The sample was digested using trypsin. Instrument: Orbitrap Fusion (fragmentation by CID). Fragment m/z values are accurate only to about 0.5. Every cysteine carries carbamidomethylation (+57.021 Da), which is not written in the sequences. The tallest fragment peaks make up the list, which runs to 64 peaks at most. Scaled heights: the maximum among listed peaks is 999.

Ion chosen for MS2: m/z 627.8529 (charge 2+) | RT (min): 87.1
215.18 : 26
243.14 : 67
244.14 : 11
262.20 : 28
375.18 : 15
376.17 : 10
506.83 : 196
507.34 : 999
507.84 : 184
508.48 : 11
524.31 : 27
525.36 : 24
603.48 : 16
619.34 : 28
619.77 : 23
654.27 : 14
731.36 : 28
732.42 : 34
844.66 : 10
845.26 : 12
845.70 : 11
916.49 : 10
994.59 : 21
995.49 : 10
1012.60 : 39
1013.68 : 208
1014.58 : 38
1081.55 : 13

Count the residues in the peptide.
Number of residues: 11.

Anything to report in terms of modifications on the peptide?
No, none.

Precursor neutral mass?
Neutral mass = 2 × (m/z − 1.00728) = 1253.691 Da.

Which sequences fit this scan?
LEPALENIISR
Conf.: firm, 99%

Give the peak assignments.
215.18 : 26 [a2]
243.14 : 67 [b2]
244.14 : 11 [none]
262.20 : 28 [y2]
375.18 : 15 [none]
376.17 : 10 [none]
506.83 : 196 [y9²⁺]
507.34 : 999 [none]
507.84 : 184 [none]
508.48 : 11 [none]
524.31 : 27 [b5]
525.36 : 24 [none]
603.48 : 16 [none]
619.34 : 28 [none]
619.77 : 23 [none]
654.27 : 14 [none]
731.36 : 28 [y6]
732.42 : 34 [none]
844.66 : 10 [none]
845.26 : 12 [none]
845.70 : 11 [none]
916.49 : 10 [none]
994.59 : 21 [y9-H2O]
995.49 : 10 [none]
1012.60 : 39 [y9]
1013.68 : 208 [none]
1014.58 : 38 [none]
1081.55 : 13 [none]

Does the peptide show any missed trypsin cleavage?
Zero missed sites.

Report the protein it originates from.
Pyruvate phosphate dikinase AMP/ATP-binding domain-containing protein (AB1Y20_016563, A0AB34IA73), residues 36 to 46.

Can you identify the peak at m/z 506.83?
Ion y9²⁺ is the peak at m/z 506.83: the last 9 residues (PALENIISR), charge 2+.